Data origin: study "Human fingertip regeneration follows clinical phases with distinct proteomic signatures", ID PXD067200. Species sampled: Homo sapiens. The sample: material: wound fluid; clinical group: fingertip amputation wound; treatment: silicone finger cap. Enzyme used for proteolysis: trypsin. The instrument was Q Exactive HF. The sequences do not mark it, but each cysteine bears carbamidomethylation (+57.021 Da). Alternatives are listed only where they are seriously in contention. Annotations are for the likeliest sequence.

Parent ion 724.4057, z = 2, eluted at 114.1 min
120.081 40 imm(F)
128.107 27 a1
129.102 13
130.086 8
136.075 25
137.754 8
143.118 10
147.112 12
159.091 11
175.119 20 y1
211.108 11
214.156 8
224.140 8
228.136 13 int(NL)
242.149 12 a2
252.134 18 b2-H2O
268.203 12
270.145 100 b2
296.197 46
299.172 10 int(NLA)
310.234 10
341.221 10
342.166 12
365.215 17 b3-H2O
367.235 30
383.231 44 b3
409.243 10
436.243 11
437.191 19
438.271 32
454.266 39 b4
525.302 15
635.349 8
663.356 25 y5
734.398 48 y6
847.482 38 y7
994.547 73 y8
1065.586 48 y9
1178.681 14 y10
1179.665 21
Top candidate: [+42.0106]-LNLAFIANLFNR
Match confidence: fairly confident
PTMs: acetylation on the N-terminus
Elemental formula: C68H106N18O17
Monoisotopic mass: 1446.7983 Da
Precursor mass error: -1.0 ppm
Explained intensity: 63%
Protein match: Plastin-2 (LCP1, P13796)
Protein positions: 362-373
Order not fixed by the main ion series: L1-N2, N8-N11